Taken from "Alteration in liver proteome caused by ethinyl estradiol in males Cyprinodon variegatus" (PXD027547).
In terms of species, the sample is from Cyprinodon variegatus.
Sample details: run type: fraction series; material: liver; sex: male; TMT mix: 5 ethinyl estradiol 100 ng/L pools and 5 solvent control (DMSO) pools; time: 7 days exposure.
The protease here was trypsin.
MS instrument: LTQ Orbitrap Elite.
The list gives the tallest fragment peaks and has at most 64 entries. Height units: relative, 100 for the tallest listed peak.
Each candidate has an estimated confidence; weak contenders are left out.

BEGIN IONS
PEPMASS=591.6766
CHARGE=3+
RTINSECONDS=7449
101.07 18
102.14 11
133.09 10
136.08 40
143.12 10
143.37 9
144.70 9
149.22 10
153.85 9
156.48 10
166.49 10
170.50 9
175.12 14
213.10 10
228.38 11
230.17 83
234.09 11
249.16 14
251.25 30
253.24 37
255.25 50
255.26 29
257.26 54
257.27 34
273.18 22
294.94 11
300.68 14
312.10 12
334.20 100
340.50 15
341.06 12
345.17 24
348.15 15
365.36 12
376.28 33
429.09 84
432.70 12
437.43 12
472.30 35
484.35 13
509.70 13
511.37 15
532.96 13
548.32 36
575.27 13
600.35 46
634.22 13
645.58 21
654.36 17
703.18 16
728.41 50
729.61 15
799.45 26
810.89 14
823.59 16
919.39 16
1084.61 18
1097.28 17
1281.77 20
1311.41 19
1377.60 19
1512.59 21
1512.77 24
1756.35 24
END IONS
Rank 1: (+229.16)-EIQQALVDVGDK(+229.16) - 0.98
Modifications: a TMT 6/10/11-plex tag on the N-terminus and a TMT 6/10/11-plex tag on K12
Monoisotopic mass: 1772.0086 Da
Precursor mass error: -0.3 ppm
Matched intensity: 22%
Bond coverage: 6 of 11
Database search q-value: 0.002
Residues whose order the peaks leave open: E1-I2, L6-V9, G10-D11
Labelled peaks: 230.17 [intact tag], 728.41 [b4+], 600.35 [b3+], 548.32 [y3+], 472.30 [b2+], 376.28 [y1+], 799.45 [b5+], 101.07 [Q immonium]